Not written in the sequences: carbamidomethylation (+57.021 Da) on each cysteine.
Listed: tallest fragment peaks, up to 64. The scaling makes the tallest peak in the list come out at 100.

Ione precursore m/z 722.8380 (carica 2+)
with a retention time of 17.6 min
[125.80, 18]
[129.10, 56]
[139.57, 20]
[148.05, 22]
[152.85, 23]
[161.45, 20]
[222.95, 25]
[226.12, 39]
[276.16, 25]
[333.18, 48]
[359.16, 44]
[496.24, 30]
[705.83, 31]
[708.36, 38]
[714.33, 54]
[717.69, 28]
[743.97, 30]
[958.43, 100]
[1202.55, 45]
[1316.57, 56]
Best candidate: KDDKGNYQYGEK
Certainty: 99%
Backbone bonds with an ion: 6 of 11 | Protein match: Uncharacterized protein (Fjoh_0601, A5FMD1) | Location: 690-701
Matched peaks:
[125.80, 18] <?>
[129.10, 56] <y1-H2O>
[139.57, 20] <?>
[148.05, 22] <?>
[152.85, 23] <?>
[161.45, 20] <?>
[222.95, 25] <?>
[226.12, 39] <b2-H2O>
[276.16, 25] <y2>
[333.18, 48] <y3>
[359.16, 44] <b3>
[496.24, 30] <y4>
[705.83, 31] <?>
[708.36, 38] <?>
[714.33, 54] <parent-NH3 2+>
[717.69, 28] <?>
[743.97, 30] <?>
[958.43, 100] <y8>
[1202.55, 45] <?>
[1316.57, 56] <y11>

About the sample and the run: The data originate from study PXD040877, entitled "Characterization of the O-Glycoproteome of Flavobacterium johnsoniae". Sample species: Flavobacterium johnsoniae UW101. Recorded for this sample: strain: UW101; extract: SDS-PAGE gel bands, trypsin digest. The proteins were cleaved with trypsin. Instrument used: Orbitrap Fusion Lumos.